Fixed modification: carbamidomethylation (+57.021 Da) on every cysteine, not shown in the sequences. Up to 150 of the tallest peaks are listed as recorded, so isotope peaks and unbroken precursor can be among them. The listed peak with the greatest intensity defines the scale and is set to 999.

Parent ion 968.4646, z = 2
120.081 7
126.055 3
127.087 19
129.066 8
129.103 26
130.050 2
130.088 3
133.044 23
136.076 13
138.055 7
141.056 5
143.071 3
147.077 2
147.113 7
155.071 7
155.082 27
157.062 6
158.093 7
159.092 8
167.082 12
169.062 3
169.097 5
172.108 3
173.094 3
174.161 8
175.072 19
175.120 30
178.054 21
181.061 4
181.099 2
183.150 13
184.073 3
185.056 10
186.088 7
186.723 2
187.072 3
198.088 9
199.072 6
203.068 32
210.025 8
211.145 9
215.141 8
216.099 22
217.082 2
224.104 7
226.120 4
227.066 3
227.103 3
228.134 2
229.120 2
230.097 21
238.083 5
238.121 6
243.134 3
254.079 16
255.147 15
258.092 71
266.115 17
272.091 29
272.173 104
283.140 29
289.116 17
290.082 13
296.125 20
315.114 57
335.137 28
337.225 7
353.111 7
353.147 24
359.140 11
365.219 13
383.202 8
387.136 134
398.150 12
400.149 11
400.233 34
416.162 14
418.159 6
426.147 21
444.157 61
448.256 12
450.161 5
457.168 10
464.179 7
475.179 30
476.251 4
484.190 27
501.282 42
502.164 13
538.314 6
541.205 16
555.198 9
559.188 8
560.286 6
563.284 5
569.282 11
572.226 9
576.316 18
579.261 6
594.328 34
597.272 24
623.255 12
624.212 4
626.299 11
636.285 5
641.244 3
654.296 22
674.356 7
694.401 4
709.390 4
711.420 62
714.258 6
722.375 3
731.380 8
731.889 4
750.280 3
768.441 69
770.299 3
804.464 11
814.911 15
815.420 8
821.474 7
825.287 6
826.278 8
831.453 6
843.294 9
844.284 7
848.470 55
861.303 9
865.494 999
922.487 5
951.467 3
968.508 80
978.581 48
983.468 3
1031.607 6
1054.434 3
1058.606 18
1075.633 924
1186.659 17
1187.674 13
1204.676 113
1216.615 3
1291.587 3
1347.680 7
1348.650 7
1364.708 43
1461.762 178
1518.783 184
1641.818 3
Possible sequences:
  DSSQGPCEPLPGPLTQPR - secure
Mods: only the fixed ones
Formula: C81H130N24O29S
Calculated mass: 1934.9156 Da
Mass error: -0.5 ppm
Explained intensity: 82%
Bond coverage: 14 of 17
Protein match: Protein transport protein Sec16A (SEC16A, O15027)
Peak identities: 127.087 is int GP-28, 133.044 is imm C(cam), 155.082 is int GP, 158.093 is y1-17, 175.072 is a2, 175.120 is y1, 183.150 is int PL-28, 185.056 is b2-18, 186.088 is int QG, 198.088 is int SQ-18, 203.068 is b2, 211.145 is int PL, 215.141 is int LT, 216.099 is int SQ, 226.120 is int QP, 227.103 is int EP, 230.097 is int PC-28, 255.147 is y2-17, 258.092 is int PC, 272.091 is b3-18, 272.173 is y2, 283.140 is int QGP, 290.082 is int CE, 315.114 is int GPC, 365.219 is int PLPG, 383.202 is y3-17, 387.136 is int PCE, 400.149 is b4-18, 400.233 is y3, 418.159 is b4, 444.157 is int GPCE, 457.168 is b5-18, 475.179 is b5, 484.190 is int PCEP, 501.282 is y4, 594.328 is y11-17^2, 597.272 is int PCEPL, 711.420 is y6, 714.258 is b7-18, 722.375 is y13-18^2, 731.380 is y13^2, 768.441 is y7, 843.294 is b8-18, 844.284 is b8-17, 848.470 is y8-17, 861.303 is b8, 865.494 is y8, 978.581 is y9, 1058.606 is y10-17, 1075.633 is y10, 1186.659 is y11-18, 1204.676 is y11, 1347.680 is y12-17, 1364.708 is y12, 1461.762 is y13, 1518.783 is y14

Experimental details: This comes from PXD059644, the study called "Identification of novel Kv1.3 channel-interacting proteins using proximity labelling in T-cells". This sample is of Homo sapiens origin. Experimental condition: strain: Jurkat clone E6-1; material: cells; medium: RPMI-1640 with 10% FBS. Protease used: trypsin. Instrument: Q Exactive. Processing: isotope clusters collapsed and converted to charge 1; other peaks left as measured.